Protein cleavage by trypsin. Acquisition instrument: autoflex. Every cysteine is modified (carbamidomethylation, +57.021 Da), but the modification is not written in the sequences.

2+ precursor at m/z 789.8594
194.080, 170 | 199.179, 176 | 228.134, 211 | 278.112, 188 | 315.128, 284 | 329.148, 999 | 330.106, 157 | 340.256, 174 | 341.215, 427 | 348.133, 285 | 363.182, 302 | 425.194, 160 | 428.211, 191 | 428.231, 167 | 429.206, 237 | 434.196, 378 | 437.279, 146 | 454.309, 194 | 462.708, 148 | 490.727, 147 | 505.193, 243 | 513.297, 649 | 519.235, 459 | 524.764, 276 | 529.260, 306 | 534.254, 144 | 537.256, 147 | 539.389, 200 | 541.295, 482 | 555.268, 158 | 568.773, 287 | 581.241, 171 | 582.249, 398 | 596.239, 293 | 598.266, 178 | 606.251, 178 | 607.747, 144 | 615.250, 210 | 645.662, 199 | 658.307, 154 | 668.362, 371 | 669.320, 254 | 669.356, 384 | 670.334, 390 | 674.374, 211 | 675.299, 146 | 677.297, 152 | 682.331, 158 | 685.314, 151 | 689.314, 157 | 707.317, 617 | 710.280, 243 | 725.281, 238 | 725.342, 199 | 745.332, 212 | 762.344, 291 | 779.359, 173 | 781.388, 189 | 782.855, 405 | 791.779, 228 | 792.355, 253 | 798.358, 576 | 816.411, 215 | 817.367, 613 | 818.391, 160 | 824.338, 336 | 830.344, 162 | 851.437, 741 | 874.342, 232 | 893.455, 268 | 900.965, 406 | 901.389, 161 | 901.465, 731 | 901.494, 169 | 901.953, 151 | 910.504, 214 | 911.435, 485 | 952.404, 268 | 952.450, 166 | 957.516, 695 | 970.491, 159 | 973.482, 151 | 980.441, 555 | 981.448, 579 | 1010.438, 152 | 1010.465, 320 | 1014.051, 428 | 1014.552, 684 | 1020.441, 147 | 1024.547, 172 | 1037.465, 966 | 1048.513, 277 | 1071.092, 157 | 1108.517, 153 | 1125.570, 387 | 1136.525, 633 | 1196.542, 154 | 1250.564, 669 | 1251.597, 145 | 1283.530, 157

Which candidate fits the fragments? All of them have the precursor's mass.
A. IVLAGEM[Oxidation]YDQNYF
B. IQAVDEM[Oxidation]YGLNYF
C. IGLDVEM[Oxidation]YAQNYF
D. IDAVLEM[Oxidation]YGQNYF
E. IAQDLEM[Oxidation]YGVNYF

E fits best. Matched fragment ions of the b and y series: 5 for A, 3 for B, 4 for C, 3 for D and 10 for E.

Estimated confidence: 0.99
Assignments:
- 315.128: AQD internal
- 329.148: y_2+
- 428.211: b_4+
- 505.193: DLEM[Oxidation] internal
- 513.297: a_5+
- 541.295: b_5+
- 582.249: y_5-NH3+
- 670.334: b_6+
- 762.344: y_6+
- 817.367: b_7+
- 980.441: b_8+
- 981.448: b_8+ 13C
- 1020.441: b_9-NH3+
- 1037.465: b_9+
- 1136.525: b_10+
- 1250.564: b_11+